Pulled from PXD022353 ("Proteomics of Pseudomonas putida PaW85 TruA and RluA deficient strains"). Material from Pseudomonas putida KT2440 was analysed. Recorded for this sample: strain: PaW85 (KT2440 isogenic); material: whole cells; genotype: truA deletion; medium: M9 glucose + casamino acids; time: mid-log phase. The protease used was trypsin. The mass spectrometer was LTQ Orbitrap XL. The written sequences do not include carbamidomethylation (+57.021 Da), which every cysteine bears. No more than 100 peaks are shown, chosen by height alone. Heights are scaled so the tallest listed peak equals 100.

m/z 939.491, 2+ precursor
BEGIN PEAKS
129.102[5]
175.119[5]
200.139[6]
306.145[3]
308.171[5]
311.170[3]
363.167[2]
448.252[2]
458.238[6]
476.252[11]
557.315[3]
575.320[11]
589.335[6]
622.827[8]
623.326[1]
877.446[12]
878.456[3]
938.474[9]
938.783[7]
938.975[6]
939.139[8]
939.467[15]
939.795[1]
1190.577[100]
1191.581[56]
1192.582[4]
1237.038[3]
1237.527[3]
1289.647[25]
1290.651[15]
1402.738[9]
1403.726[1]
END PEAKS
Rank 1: GISAFIVPTDSPGYQVAR, 45% / GISAFLVPTDSPGYQVAR, 45%
Mass alone cannot separate the I and L versions.
Interpreted peaks, taking the likeliest candidate: 175.119 [y1], 306.145 [int. SAF], 311.170 [b4-H2O], 448.252 [a5], 458.238 [b5-H2O], 476.252 [b5], 589.335 [b6], 877.446 [y8], 878.456 [y8 isotope], 1190.577 [y11], 1191.581 [y11 isotope], 1192.582 [y11 2nd isotope], 1289.647 [y12], 1290.651 [y12 isotope], 1402.738 [y13]